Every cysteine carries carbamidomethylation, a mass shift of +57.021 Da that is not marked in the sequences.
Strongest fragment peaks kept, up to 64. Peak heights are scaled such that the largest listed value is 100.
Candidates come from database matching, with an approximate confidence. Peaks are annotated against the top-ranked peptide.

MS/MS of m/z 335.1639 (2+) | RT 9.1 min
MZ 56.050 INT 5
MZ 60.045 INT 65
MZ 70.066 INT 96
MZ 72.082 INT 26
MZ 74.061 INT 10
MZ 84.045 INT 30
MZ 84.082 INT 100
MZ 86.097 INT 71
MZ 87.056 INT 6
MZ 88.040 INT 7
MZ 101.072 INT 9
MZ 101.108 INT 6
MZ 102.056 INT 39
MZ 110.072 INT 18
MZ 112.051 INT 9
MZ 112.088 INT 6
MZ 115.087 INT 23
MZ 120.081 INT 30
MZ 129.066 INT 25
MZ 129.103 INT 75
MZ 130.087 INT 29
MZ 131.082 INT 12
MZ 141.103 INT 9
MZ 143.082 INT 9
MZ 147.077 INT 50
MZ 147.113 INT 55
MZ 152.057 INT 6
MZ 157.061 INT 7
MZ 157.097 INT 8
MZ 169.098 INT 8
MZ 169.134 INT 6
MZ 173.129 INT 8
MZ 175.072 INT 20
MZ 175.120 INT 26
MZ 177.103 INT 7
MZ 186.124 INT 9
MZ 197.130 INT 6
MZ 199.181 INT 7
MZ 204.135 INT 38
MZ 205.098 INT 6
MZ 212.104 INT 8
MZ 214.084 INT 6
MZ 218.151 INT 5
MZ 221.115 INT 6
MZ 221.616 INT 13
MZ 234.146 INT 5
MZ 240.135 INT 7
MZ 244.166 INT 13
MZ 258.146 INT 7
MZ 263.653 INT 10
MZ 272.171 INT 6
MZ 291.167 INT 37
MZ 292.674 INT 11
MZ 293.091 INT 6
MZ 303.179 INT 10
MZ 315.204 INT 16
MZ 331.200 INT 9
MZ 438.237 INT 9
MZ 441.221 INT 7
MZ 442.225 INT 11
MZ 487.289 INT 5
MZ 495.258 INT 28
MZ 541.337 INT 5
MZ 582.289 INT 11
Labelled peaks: 60.045 (a1), 84.082 (Imm-K-NH3), 101.108 (Imm-K), 120.081 (Imm-F), 129.103 (y1-H2O), 130.087 (y1-NH3), 147.077 (a2), 147.113 (y1), 157.061 (b2-H2O), 175.072 (b2), 186.124 (y2-H2O), 204.135 (y2), 214.084 (b3-H2O), 291.167 (y3), 438.237 (y4), 495.258 (y5), 582.289 (y6)
Candidate: SSGFSGK (99%)
Mods: none
Elemental formula: C28H44N8O11
Mass error: +0.4 ppm
Matched intensity: 47%
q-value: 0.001
Species: Homo sapiens

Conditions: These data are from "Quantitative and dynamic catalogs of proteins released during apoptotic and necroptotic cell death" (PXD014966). The sample was taken from Homo sapiens. Urea denaturation and sonication, DTT reduction, iodoacetamide alkylation, LysC/trypsin overnight digestion, C18 StageTip cleanup; label-free LC-MS/MS on Orbitrap instruments. Sample conditions: treatment: vehicle (DMSO); time: 7 h; method: label-free. The peptides come from proteins digested with trypsin. Ion dissociation was performed by HCD.